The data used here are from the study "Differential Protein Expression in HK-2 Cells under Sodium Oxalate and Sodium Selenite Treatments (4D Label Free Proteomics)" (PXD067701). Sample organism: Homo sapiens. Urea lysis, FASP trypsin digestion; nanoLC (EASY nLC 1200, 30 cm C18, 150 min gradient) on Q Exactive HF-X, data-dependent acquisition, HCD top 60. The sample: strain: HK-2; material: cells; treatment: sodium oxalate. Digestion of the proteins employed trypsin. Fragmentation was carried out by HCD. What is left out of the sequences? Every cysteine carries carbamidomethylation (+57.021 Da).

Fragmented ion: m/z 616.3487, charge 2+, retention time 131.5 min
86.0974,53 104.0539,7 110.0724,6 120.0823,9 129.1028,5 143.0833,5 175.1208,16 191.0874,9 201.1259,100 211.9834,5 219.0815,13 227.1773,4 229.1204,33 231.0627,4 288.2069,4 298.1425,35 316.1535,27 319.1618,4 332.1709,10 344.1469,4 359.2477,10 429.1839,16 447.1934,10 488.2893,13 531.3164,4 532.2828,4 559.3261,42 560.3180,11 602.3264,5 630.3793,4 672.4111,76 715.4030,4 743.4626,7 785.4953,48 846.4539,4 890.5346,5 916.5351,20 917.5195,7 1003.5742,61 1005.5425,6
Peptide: DISMILAEAIR (high)
PTMs: none
Formula: C53H94N14O17S
Theoretical neutral mass: 1230.6642 Da
Precursor error: +15.1 ppm
Explained intensity: 84%
Bonds covered: 9 of 10
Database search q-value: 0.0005
Precursor neutral mass: 1230.683 Da
Cleavage: one end was not made by the enzyme
Peak labels: {"86.0974": "imm. L/I", "104.0539": "imm. M", "175.1208": "y1", "191.0874": "internal-SM-CO", "201.1259": "a2", "219.0815": "internal-SM", "227.1773": "internal-IL", "229.1204": "b2", "288.2069": "y2", "298.1425": "b3-H2O", "316.1535": "b3", "359.2477": "y3", "429.1839": "b4-H2O", "447.1934": "b4", "488.2893": "y4", "559.3261": "y5", "672.4111": "y6", "785.4953": "y7", "916.5351": "y8", "1003.5742": "y9"}